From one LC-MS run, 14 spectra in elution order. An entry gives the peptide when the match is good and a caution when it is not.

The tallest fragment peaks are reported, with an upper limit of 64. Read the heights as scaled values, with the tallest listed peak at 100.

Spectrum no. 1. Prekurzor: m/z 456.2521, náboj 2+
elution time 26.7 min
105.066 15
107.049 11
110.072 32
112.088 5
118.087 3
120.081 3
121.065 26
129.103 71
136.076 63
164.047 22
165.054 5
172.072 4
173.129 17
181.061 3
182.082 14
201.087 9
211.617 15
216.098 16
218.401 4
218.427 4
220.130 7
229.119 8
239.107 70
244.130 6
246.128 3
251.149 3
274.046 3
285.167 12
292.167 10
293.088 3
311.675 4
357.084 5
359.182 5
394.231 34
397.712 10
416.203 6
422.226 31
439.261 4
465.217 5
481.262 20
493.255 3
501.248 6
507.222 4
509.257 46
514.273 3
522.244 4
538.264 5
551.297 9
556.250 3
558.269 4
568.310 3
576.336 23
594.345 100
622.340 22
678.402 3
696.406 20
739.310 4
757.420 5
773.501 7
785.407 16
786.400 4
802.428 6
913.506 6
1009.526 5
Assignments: imm H at 110.072 | y_1 at 118.087 | b_2 at 216.098 | y_2-H2O at 229.119 | b_7²⁺ at 397.712 | y_5 at 568.310 | b_5 at 594.345 | y_6-H2O at 678.402 | y_6 at 696.406
Proposed sequence: SQKIHAEV
Match confidence: 0.60

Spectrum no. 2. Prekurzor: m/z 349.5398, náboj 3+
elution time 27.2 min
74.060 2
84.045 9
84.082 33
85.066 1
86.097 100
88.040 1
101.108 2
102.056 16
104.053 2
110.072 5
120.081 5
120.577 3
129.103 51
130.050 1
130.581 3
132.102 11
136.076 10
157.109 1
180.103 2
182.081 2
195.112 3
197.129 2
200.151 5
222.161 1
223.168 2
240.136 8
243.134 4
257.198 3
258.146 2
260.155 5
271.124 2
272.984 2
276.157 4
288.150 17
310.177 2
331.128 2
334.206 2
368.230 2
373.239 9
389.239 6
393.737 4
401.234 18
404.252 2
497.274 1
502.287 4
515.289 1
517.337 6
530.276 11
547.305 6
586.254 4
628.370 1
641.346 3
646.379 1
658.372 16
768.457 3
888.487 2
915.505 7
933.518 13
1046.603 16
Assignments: imm E-H2O at 84.045 | imm K-NH3 at 84.082 | imm L/I at 86.097 | imm K at 101.108 | imm E at 102.056 | imm M at 104.053 | y_1 at 132.102 | EK-H2O internal at 240.136 | y_2-H2O at 243.134 | KK internal at 257.198 | EK internal at 258.146 | a_2 at 260.155 | b_2-NH3 at 271.124 | b_2 at 288.150 | a_3 at 373.239 | y_3 at 389.239 | b_6²⁺ at 393.737 | b_3 at 401.234 | y_4 at 517.337 | b_4 at 530.276 | y_5-H2O at 628.370 | b_5-NH3 at 641.346 | y_5 at 646.379 | b_5 at 658.372 | b_6-H2O at 768.457 | b_7 at 915.505 | parent at 1046.603
Proposed sequence: RMLEKKEL
Match confidence: 0.98
PTMs: none
Elemental formula: C45H83N13O13S
Precursor mass error: +2.1 ppm
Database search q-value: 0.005
Species: Homo sapiens

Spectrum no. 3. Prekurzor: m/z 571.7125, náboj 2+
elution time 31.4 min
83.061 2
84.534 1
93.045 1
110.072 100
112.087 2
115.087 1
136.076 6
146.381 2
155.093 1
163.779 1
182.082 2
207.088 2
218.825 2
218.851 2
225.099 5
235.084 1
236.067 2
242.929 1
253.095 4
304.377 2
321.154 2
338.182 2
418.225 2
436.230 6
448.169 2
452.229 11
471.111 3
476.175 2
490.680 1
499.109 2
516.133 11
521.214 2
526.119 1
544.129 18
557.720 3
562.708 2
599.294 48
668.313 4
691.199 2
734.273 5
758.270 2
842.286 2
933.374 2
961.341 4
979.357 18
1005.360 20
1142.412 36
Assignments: -
Proposed sequence: unassigned

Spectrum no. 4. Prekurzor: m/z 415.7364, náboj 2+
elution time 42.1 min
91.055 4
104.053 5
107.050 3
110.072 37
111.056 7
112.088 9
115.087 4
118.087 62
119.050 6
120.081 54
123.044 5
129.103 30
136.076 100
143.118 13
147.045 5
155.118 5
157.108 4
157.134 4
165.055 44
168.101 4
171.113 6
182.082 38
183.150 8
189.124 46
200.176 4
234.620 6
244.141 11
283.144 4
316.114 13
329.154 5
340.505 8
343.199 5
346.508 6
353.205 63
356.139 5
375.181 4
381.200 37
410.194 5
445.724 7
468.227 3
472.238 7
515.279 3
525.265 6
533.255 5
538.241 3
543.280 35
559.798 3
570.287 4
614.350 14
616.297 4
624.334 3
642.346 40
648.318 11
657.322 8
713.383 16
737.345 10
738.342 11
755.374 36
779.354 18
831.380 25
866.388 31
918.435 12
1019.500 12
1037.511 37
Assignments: y_1 at 118.087 | y_2-H2O at 171.113 | y_2 at 189.124 | a_2 at 200.176 | DEA internal at 316.114 | b_3 at 343.199 | b_4 at 472.238 | b_5-H2O at 525.265 | b_5 at 543.280 | a_6 at 614.350 | b_6-H2O at 624.334 | b_6 at 642.346 | b_7 at 713.383
Proposed sequence: KVDEAVAV
Match confidence: 0.90
PTMs: none
Elemental formula: C36H63N9O13
Precursor mass error: +4.5 ppm
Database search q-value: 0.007
Probably co-isolated: RSHSMRYFY, 3+, precursor 416.20. Ions: y_1 at 182.082 | b_2 at 244.141 | b_3 at 381.200 | y_4 at 648.318 | b_6 at 755.374 | y_5 at 779.354 | y_6 at 866.388 | b_7 at 918.435

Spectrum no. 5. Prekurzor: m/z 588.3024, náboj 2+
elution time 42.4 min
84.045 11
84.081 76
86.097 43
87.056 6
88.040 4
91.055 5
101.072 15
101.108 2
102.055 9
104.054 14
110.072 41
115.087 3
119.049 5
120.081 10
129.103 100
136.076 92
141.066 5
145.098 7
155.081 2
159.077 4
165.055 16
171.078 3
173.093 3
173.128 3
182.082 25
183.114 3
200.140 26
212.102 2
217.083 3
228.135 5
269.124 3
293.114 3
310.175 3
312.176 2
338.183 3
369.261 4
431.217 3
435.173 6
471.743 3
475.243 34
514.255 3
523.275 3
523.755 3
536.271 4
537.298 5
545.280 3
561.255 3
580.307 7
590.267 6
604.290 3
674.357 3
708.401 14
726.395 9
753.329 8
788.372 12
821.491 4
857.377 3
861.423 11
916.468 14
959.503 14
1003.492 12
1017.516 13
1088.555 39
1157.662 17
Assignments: -
Proposed sequence: no confident match

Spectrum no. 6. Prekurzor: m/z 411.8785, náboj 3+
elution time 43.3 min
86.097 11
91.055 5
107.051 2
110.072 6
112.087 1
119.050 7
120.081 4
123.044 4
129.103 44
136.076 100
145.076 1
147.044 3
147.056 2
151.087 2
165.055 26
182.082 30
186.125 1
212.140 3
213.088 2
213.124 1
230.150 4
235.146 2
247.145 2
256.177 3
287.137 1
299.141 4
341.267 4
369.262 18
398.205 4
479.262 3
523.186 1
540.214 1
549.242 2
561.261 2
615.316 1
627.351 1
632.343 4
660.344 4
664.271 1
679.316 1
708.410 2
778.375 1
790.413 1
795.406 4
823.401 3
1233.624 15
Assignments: imm Y at 136.076 | y_1 at 182.082 | GK internal at 186.125 | b_2-H2O at 212.140 | PD internal at 213.088 | b_2-NH3 at 213.124 | b_2 at 230.150 | PDGK internal at 398.205 | b_6 at 627.351 | b_7-H2O at 708.410
Proposed sequence: KTPDGKVYYY
Match confidence: 0.85
PTMs: none
Elemental formula: C59H84N12O17
Precursor mass error: +4.8 ppm
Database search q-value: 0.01
Species: Homo sapiens

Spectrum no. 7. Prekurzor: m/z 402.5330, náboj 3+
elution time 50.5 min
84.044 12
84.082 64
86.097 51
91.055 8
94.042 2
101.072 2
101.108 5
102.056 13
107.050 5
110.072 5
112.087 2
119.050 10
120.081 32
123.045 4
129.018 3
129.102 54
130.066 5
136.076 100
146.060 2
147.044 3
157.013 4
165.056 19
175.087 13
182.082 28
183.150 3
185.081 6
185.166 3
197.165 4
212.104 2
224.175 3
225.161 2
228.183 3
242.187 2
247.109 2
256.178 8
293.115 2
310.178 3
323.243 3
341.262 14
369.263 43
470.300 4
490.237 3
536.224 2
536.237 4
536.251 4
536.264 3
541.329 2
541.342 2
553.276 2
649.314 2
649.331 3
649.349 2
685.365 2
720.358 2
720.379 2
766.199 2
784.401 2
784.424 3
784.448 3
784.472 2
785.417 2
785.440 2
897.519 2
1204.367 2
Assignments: -
Proposed sequence: no reliable match

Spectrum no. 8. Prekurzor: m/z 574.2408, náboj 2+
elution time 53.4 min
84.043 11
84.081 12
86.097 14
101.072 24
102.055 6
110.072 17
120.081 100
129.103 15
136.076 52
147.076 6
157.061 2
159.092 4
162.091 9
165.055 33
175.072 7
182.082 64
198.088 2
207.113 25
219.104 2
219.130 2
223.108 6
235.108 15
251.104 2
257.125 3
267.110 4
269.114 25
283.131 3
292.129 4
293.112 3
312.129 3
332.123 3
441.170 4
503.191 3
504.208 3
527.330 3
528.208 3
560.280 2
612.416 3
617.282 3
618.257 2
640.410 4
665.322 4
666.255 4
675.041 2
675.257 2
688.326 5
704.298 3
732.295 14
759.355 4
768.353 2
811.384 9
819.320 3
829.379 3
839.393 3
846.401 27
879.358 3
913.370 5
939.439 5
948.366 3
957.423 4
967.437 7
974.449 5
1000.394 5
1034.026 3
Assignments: -
Proposed sequence: unidentified

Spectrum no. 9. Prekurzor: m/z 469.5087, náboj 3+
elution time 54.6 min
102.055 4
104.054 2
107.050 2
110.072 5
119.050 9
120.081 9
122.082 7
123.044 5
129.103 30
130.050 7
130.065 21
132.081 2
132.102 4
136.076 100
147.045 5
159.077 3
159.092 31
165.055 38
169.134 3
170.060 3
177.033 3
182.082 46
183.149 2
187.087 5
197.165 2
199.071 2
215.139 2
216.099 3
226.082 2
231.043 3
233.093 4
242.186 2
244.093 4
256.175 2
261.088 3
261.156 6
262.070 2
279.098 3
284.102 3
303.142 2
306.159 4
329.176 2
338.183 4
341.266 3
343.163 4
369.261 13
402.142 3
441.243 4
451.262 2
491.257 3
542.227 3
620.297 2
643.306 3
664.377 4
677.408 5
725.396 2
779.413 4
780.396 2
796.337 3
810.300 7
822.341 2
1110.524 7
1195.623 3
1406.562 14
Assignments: imm Y at 136.076 | y_1 at 182.082 | y_2-H2O at 279.098 | y_11³⁺ at 402.142
Proposed sequence: TTPCSTDVCDSDY
Match confidence: 0.45

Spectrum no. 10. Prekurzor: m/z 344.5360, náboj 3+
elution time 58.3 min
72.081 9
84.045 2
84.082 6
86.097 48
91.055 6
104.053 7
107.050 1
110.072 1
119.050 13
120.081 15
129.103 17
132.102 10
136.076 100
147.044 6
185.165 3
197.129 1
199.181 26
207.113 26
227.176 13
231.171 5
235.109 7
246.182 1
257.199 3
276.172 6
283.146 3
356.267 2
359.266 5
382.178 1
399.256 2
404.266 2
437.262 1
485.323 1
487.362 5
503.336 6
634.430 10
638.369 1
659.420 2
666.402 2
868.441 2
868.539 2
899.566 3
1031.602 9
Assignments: imm V at 72.081 | imm K-NH3 at 84.082 | imm L/I at 86.097 | imm F at 120.081 | y_1 at 132.102 | imm Y at 136.076 | a_2 at 207.113 | y_2 at 231.171 | b_2 at 235.109 | KK internal at 257.199 | FK internal at 276.172 | KKV internal at 356.267 | y_3 at 359.266 | AYF internal at 382.178 | y_6²⁺ at 399.256 | FKK internal at 404.266 | y_4 at 487.362 | FKKV internal at 503.336 | y_5 at 634.430 | y_7 at 868.539 | parent at 1031.602
Proposed sequence: YAYFKKVL
Match confidence: 0.99
PTMs: none
Elemental formula: C53H78N10O11
Precursor mass error: +1.0 ppm
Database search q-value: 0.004
Species: Homo sapiens

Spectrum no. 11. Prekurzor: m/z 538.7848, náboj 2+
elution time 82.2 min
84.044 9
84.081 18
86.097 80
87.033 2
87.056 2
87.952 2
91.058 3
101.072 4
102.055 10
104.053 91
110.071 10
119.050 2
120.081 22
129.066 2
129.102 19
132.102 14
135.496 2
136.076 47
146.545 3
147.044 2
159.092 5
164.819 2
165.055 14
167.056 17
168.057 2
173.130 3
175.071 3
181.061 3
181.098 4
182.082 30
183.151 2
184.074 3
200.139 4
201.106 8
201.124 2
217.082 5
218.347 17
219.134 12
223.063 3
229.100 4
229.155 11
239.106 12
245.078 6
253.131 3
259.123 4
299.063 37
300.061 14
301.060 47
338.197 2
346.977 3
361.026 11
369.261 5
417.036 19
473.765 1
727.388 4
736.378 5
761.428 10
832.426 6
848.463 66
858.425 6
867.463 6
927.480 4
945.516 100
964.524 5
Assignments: imm L/I at 86.097 | imm M at 104.053 | y_1 at 132.102 | imm W at 159.092 | SS internal at 175.071 | a_2 at 201.106 | y_2-H2O at 201.124 | y_2 at 219.134 | b_2 at 229.100 | PSSRLW internal at 727.388 | y_6 at 761.428 | y_7 at 848.463 | b_7 at 858.425 | y_8 at 945.516
Proposed sequence: MPSSRLWSL
Match confidence: 0.70

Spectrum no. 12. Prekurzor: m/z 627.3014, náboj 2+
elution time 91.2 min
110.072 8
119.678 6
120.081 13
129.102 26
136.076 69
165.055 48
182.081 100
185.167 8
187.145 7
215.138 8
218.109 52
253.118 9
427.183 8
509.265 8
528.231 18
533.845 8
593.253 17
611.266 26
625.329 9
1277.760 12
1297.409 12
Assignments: -
Proposed sequence: none found

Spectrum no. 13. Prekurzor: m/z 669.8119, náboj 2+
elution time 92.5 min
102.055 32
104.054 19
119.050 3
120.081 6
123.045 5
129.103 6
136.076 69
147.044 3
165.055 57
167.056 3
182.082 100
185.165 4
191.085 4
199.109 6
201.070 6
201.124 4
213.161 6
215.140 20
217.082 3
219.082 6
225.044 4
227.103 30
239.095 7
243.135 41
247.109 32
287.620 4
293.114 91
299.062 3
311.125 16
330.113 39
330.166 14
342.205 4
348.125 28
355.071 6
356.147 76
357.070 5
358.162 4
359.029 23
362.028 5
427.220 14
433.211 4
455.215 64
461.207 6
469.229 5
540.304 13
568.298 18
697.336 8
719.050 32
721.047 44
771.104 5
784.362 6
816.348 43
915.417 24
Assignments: imm E at 102.055 | imm M at 104.054 | imm Y at 136.076 | y_1 at 182.082 | VL-CO internal at 185.165 | a_2 at 191.085 | PE-CO internal at 199.109 | b_2-H2O at 201.070 | VL internal at 213.161 | EL-CO internal at 215.140 | SE internal at 217.082 | b_2 at 219.082 | PE internal at 227.103 | EL internal at 243.135 | y_2-H2O at 293.114 | y_2 at 311.125 | b_3-H2O at 330.113 | SEL internal at 330.166 | EVL internal at 342.205 | b_3 at 348.125 | PEE internal at 356.147 | EEV internal at 358.162 | SELP internal at 427.220 | a_4 at 433.211 | PEEV internal at 455.215 | b_4 at 461.207 | ELPE internal at 469.229 | PEEVL internal at 568.298 | b_7 at 816.348 | b_8 at 915.417
Proposed sequence: MSELPEEVLEY
Match confidence: 0.98
PTMs: none
Elemental formula: C59H91N11O22S
Precursor mass error: +2.4 ppm
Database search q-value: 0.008
Species: Homo sapiens

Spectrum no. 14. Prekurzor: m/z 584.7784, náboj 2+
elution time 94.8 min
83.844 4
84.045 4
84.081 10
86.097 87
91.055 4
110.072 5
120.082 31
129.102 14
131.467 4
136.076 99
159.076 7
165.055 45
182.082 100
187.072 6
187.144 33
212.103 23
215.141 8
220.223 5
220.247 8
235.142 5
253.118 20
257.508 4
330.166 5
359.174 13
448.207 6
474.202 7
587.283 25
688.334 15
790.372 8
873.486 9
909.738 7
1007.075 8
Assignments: -
Proposed sequence: unidentified

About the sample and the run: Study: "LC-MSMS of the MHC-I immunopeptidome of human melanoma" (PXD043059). Taxon: Homo sapiens. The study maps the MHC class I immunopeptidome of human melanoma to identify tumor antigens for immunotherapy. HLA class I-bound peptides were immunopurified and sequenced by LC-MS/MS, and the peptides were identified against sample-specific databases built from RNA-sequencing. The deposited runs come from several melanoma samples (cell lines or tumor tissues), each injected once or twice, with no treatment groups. Conditions of this sample: extract: MHC class I immunoprecipitated peptides. Peptides analyzed as is, no protease digest. Tandem mass spectra were obtained on orbitrap.